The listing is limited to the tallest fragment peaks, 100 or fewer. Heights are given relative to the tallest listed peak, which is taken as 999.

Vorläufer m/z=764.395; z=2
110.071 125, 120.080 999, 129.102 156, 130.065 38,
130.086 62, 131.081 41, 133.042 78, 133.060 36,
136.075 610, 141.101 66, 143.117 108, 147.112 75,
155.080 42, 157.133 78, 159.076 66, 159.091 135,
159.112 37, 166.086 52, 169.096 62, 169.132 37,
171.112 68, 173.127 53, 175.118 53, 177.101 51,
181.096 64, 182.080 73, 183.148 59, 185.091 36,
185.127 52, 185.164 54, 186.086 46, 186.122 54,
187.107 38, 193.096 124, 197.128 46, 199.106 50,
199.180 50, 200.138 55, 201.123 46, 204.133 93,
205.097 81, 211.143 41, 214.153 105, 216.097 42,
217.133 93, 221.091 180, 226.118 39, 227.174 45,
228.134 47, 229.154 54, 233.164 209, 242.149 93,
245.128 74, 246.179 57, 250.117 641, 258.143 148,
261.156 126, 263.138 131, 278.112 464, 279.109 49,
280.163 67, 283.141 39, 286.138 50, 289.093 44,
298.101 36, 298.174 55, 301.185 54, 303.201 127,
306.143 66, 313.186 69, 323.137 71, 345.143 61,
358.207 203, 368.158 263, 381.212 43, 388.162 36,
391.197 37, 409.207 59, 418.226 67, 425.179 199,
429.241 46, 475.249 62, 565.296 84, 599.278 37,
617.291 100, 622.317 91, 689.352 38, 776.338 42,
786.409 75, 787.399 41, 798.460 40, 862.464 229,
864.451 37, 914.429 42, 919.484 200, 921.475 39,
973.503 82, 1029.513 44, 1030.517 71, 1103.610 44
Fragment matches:
  147.112 y1 +K
  246.179 y2 +V
  418.226 y4 +GD
  565.296 y5 +F
  862.464 y8 +PTV
  1103.610 y10 +IQ
  278.112 b2 +(+57.02)-GY
  425.179 b3 +F
  129.102 y1-H2O
  130.086 y1-NH3
  229.154 y2-NH3
  973.503 y9-NH3
  250.117 a2
  280.163 int(PTV-H2O)
  298.174 int(PTV)
  617.291 int(PTVFGD)
  120.080 F immonium
  136.075 Y immonium
Top candidate: (+57.02)-GYFIQPTVFGDVK (more likely than not, 70%)

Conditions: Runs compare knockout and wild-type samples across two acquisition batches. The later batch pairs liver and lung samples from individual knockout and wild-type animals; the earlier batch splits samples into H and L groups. The sample: material: liver. The digestion used trypsin. Fragmented using HCD.